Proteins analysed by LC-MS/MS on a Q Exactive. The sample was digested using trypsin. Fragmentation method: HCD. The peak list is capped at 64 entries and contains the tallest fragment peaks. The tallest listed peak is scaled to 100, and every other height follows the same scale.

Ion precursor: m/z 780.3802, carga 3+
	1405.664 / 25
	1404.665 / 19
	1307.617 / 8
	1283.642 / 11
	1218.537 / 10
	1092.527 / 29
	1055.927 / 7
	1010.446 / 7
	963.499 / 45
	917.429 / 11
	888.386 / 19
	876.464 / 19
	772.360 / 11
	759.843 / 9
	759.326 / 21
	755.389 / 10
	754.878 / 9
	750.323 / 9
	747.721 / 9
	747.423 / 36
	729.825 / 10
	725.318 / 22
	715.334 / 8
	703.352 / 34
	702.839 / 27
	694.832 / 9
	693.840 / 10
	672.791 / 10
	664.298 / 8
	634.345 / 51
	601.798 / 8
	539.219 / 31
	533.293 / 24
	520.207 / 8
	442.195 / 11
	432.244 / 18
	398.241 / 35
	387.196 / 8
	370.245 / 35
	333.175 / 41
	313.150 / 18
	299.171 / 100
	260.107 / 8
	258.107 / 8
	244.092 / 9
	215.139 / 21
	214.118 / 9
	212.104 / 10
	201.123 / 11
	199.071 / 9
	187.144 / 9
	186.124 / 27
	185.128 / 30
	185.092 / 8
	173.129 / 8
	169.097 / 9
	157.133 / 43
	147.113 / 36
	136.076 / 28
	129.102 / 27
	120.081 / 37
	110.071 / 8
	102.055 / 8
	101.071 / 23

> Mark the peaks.
147.113 -> y1, 333.175 -> y3, 432.244 -> y4, 533.293 -> y5, 634.345 -> y6, 747.423 -> y7, 876.464 -> y8, 963.499 -> y9, 1092.527 -> y10, 1307.617 -> y12, 702.839 -> y13++, 185.128 -> b2, 299.171 -> b3, 398.241 -> b4, 129.102 -> y1-H2O, 601.798 -> y11-H2O++, 693.840 -> y13-H2O++, 917.429 -> b9-H2O, 157.133 -> a2, 370.245 -> a4, 173.129 -> internal-TV-CO, 185.092 -> internal-PS, 186.124 -> internal-NV-CO, 187.144 -> internal-LT-CO, 201.123 -> internal-TV, 214.118 -> internal-NV, 215.139 -> internal-LT, 258.107 -> internal-QE, 313.150 -> internal-PSQ, 442.195 -> internal-EPSQ, 101.071 -> Q immonium, 102.055 -> E immonium, 136.076 -> Y immonium

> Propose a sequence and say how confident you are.
AINVYGTSEPSQESELTTVGEK
Estimated confidence: confident, 99%
Close rivals: n/a

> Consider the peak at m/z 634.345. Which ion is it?
It is y6 at m/z 634.345: the last 6 residues (TTVGEK), charge 1+.

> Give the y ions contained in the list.
y1, y3, y4, y5, y6, y7, y8, y9, y10, y12 and y13.

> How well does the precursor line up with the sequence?
Calculated m/z: 780.3798; error: +0.5 ppm.